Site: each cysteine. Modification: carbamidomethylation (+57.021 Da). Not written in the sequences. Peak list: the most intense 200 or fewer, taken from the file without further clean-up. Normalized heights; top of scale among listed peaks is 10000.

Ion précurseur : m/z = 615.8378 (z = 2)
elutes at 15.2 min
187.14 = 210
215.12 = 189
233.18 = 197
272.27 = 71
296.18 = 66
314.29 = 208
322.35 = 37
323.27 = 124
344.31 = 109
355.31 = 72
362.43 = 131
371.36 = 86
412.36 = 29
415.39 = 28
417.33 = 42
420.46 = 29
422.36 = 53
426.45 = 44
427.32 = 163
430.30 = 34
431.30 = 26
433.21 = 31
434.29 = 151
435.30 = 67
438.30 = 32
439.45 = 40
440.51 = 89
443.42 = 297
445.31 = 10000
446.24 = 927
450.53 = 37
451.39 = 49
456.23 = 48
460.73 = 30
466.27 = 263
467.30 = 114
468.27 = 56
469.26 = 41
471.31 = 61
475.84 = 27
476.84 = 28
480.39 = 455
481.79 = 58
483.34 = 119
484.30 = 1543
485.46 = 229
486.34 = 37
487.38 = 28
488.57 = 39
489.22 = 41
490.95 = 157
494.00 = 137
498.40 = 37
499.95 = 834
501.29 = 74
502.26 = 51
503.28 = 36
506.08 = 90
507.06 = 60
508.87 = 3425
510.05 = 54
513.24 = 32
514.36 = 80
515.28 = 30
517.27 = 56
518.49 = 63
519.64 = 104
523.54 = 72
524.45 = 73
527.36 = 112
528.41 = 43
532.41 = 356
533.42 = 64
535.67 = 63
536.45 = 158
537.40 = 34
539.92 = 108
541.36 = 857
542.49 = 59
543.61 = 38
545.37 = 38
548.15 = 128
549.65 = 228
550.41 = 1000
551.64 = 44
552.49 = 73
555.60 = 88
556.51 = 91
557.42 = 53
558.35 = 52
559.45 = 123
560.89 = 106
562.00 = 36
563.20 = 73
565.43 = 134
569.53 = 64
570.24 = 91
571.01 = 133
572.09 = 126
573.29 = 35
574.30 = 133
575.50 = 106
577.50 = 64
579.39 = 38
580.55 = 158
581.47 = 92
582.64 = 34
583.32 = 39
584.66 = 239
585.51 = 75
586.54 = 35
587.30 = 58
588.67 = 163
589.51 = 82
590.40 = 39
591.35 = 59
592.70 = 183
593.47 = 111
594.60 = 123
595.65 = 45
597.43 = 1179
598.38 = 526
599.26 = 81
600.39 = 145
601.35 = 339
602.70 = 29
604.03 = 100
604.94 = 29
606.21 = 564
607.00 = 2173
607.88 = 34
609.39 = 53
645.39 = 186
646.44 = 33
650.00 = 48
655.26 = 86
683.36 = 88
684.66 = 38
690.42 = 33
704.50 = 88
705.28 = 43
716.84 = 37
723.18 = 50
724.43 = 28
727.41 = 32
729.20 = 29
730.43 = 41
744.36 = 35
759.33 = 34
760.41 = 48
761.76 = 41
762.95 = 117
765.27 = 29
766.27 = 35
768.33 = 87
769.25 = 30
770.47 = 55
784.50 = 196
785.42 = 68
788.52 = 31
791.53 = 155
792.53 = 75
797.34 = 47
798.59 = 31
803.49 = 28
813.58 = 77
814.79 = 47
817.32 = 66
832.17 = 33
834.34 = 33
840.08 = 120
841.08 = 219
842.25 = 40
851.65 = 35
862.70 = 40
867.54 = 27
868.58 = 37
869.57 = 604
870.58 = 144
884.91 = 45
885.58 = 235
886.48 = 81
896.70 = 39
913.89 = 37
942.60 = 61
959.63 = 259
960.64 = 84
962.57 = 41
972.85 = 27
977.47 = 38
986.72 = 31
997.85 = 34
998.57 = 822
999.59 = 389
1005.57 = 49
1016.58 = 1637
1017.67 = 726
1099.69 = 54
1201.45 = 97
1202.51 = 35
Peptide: TIGPASRSVETL
Assignment confidence: 0.99
Formula: C52H91N15O19 | Precursor error: -0.4 ppm | From protein: Pyruvate kinase PKM (PKM, P14618) | Protein positions: 50-61 | Taxon: Homo sapiens | Specificity: one end was not made by the enzyme
Peak annotations:
mz,ion
187.14,a2
443.42,y4-H2O
480.39,y9++
499.95,b10++ or y10-H2O++
508.87,y10++
541.36,b11-H2O++
550.41,b11++
607.00,precursor-H2O++
869.57,b9
870.58,b9 iso1
959.63,y9
960.64,y9 iso1
998.57,b10
1016.58,y10
1017.67,y10 iso1

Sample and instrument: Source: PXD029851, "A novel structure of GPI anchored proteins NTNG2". Biological source: Homo sapiens. Conditions of this sample: strain: Expi293F; material: purified protein from PI-PLC-released cell supernatant; genotype: transient expression of HA-NTNG2; extract: HA affinity purification, in-gel chymotrypsin digest. Cleavage enzyme: chymotrypsin. Spectra from LTQ Orbitrap Velos. Expect fragment mass errors of up to 0.5 m/z.